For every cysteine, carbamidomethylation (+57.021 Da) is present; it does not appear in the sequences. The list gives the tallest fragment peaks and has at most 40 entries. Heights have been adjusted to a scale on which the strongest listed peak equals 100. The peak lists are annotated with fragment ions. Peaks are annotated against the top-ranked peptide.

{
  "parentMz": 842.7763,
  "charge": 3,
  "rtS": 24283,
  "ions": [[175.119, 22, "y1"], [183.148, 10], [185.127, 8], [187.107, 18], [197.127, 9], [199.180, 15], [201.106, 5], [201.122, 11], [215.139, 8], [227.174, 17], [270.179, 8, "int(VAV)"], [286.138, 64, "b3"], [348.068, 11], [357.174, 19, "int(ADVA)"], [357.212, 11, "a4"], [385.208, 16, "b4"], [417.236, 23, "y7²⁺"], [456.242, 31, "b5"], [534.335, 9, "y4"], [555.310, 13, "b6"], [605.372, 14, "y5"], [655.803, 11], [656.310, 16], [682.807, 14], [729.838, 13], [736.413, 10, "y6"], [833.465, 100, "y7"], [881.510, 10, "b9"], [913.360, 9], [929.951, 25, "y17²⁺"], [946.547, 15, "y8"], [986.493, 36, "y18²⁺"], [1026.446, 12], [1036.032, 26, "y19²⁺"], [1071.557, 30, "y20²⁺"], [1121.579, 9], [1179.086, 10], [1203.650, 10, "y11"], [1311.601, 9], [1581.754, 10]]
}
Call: VADVAVIGRPDDDAGELPMAFIVR (0.99)
Modifications: none
Chemical formula: C111H180N30O35S
Mass error: +4.8 ppm
Intensity explained: 69%
Bond coverage: 13 of 23
Precursor neutral mass: 2525.307 Da
Order not fixed by the main ion series: V1-D3, G8-R9, P10-D13, A14-E16, F21-V23

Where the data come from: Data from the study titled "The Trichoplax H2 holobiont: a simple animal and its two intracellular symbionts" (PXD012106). This one is from Trichoplax sp. H2. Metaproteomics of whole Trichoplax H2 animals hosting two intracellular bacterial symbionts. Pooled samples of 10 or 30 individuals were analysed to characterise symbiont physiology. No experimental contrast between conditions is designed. Recorded for this sample: material: whole animals. The sample was digested using trypsin. Measured on Q Exactive (HCD).